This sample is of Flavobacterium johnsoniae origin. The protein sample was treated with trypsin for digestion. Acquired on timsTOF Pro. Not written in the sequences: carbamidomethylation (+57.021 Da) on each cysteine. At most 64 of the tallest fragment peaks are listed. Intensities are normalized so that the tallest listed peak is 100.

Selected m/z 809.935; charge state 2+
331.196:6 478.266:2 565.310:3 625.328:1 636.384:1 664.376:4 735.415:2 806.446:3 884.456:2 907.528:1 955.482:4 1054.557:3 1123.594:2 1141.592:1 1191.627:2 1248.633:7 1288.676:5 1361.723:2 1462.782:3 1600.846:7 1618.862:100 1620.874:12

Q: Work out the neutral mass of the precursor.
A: 1617.855 Da; that is (m/z − 1.00728) times 2.

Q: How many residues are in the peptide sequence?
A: Length: 16 residues.

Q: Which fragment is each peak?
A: 331.196 [y3 +PSK]; 478.266 [y4 +F]; 625.328 [y5 +F]; 884.456 [y8 +ATS]; 955.482 [y9 +A]; 1054.557 [y10 +V]; 1191.627 [y11 +H]; 1248.633 [y12 +G]; 1361.723 [y13 +I]; 1462.782 [y14 +T]; 565.310 [b6]; 664.376 [b7 +V]; 735.415 [b8 +A]; 806.446 [b9 +A]; 1141.592 [b12 +TSF]; 1288.676 [b13 +F]; 1123.594 [b12-H2O]; 636.384 [a7]; 1618.862 [precursor]

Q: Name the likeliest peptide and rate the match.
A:
#1 VGTIGHVAATSFFPSK: 0.99

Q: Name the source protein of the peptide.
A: dTDP-4-amino-4,6-dideoxygalactose transaminase (SAMN05444388_101182, A0A1M5FZG8), residues 177 to 192.

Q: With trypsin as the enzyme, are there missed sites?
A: No missed cleavages.

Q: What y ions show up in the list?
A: y3, y4, y5, y8, y9, y10, y11, y12, y13 and y14.